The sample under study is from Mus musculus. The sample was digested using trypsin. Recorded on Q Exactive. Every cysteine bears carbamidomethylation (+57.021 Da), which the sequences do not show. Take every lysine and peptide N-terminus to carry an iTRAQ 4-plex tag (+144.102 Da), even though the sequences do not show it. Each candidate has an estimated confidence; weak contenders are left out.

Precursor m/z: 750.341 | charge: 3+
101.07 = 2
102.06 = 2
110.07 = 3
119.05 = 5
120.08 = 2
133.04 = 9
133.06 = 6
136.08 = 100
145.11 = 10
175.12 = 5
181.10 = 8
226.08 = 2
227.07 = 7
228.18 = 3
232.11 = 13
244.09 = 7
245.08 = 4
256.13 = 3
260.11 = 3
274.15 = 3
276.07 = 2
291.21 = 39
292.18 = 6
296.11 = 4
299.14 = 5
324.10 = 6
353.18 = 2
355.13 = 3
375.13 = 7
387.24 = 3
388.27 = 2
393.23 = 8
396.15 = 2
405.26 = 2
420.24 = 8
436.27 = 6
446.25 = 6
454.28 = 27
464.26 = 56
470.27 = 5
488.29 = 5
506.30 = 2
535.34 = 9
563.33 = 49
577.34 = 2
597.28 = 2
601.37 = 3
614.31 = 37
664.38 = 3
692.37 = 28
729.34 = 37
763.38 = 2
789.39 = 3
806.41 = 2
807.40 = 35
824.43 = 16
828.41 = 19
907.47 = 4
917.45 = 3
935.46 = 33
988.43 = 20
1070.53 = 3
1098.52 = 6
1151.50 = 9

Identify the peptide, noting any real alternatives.
FTAVEDQYYCVDCYK (confident)

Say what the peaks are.
imm. Q = 101.07; imm. E = 102.06; imm. F = 120.08; imm. C(cam) = 133.04; imm. Y = 136.08; tag ion = 145.11; internal ED-H2O = 227.07; internal CV-CO = 232.11; internal DQ = 244.09; internal ED = 245.08; internal CV = 260.11; internal DC = 276.07; y1 = 291.21; b1 = 292.18; internal YC-CO = 296.11; internal YC = 324.10; internal CVD = 375.13; b2 = 393.23; a3 = 436.27; b3-H2O = 446.25; y2 = 454.28; b3 = 464.26; a4 = 535.34; b4 = 563.33; y3-NH3 = 597.28; y3 = 614.31; a5 = 664.38; b5 = 692.37; y4 = 729.34; b6-H2O = 789.39; b6 = 807.40; y5 = 828.41; a7 = 907.47; b7-H2O = 917.45; b7 = 935.46; y6 = 988.43; a8 = 1070.53; b8 = 1098.52; y7 = 1151.50

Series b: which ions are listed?
b1, b2, b3, b4, b5, b6, b7 and b8.